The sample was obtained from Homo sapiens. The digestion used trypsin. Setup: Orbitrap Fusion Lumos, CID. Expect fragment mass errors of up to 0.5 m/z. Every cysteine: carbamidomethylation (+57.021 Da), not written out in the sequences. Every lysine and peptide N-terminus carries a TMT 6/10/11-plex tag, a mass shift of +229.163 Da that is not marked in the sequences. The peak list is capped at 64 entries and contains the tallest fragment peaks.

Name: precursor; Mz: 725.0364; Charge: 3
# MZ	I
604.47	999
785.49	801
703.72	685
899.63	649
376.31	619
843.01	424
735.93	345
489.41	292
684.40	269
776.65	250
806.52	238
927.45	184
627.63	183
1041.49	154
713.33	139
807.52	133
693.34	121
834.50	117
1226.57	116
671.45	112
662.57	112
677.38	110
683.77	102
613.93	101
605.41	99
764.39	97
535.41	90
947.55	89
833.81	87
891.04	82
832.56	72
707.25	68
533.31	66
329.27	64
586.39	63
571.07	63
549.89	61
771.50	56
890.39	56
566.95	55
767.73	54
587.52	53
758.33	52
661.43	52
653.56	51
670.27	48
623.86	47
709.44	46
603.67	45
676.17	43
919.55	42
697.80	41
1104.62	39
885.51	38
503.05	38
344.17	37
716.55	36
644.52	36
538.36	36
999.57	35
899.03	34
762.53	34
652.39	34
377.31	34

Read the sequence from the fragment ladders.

The precursor's neutral mass is 2172.087 Da, given m/z 725.0364 and charge 3+.

y-ion series, C-terminus onward, starting at 19.018 (water plus a proton):
y1 376.31: +357.29 = K(+229.16)
y2 489.41: +113.10 = L/I
y3 604.47: +115.06 = D
y4 703.72: +99.25 = V
y5 832.56: +128.84 = E
y6 947.55: +114.99 = D
Delta mass, final y ion to intact peptide (MH+): 1225.54 = an unresolved gap

b series, N-terminal end first, starting from the mass of a proton (1.007):
b1 329.27: +328.26 = V with the terminal +229.16
b3 533.31: +204.04 = a gap (could be F + G, or G + M(+15.99), in either order)
b5 677.38: +144.07 = a gap (could be G + S, in either order)
b6 764.39: +87.01 = S
b7 927.45: +163.06 = Y
b8 1041.49: +114.04 = N
b10 1226.57: +185.08 = a gap (could be A + N, or G + Q, in either order)

Reading, N- to C-terminus: V[gap 204.04][gap 144.07]SYN[gap 185.08]DEVDLK (unresolved stretches are given as masses). Mass does not tell L from I, so L stands for either.

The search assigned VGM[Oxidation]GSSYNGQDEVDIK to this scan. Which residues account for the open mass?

GM[Oxidation] accounts for the 204.04 gap (calc. 204.057).
GS accounts for the 144.07 gap (calc. 144.053).
GQ accounts for the 185.08 gap (calc. 185.080).
Its calculated mass is 2172.077 Da, and the precursor gives 2172.087.

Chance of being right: 99%
Fragment matches: 329.27 b(1) | 376.31 y(1) | 377.31 y(1) iso1 | 489.41 y(2) | 533.31 b(3) | 538.36 y(7)++ | 549.89 b(9)++ | 566.95 y(8)++ | 586.39 y(3)-H2O | 604.47 y(3) | 605.41 y(3) iso1 | 613.93 b(10)++ | 623.86 y(9)++ | 662.57 b(11)-H2O++ | 671.45 b(11)++ | 677.38 b(5) | 703.72 y(4) | 735.93 b(12)++ | 764.39 b(6) | 776.65 b(13)-H2O++ | 785.49 b(13)++ | 832.56 y(5) | 833.81 b(14)-H2O++ | 843.01 b(14)++ | 890.39 b(15)-H2O++ | 899.63 b(15)++ | 927.45 b(7) | 947.55 y(6) | 1041.49 b(8) | 1226.57 b(10)